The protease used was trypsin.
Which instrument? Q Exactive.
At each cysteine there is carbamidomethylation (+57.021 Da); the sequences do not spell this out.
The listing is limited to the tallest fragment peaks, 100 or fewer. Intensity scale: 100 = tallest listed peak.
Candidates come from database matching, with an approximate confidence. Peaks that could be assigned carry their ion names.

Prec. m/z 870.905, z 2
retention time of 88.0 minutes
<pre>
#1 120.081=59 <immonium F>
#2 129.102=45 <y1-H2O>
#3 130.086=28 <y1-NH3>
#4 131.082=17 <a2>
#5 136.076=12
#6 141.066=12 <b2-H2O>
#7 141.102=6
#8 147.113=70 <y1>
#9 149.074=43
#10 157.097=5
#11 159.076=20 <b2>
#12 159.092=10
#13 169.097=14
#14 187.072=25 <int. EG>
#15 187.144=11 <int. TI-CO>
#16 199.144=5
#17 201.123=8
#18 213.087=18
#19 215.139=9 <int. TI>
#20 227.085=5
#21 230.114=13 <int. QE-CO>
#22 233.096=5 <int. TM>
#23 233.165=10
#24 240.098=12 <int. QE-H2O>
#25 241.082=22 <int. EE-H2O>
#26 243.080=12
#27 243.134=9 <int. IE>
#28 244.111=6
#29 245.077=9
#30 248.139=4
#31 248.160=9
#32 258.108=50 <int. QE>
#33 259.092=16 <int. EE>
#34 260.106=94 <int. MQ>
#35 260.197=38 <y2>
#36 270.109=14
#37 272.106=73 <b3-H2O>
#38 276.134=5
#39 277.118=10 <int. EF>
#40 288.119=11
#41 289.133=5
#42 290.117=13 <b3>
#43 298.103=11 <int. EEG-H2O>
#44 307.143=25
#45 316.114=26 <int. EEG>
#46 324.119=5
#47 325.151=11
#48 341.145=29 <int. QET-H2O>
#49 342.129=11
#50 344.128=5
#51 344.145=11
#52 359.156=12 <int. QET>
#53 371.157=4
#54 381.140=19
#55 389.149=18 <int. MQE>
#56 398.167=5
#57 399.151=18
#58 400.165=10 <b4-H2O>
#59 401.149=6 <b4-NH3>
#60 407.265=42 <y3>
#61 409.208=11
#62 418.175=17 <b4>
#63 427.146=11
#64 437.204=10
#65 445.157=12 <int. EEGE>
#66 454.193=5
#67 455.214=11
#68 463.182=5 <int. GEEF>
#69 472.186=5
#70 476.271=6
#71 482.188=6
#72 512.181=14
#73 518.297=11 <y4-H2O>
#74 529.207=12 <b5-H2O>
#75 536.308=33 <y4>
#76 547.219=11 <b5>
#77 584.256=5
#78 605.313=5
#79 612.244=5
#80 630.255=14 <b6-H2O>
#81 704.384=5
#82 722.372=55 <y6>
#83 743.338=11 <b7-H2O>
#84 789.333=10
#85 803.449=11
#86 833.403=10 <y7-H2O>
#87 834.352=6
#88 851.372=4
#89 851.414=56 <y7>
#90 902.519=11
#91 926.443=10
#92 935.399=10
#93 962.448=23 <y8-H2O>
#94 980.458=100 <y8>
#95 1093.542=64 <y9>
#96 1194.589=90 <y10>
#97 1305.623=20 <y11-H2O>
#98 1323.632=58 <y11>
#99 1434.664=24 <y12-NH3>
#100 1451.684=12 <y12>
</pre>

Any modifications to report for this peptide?
No modification to report.

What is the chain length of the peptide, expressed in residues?
Residue count: 15.

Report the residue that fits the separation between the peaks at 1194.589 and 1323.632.
Delta = 129.043; match: glutamate (E) (residue mass 129.043).

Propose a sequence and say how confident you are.
#1 GTMQETIEEGEEFLK (firm, 99%)

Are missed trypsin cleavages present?
No missed sites.

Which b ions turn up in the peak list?
b2, b3, b4 and b5.

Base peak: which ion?
m/z 980.458 = y8; the last 8 residues (EEGEEFLK), charge 1+.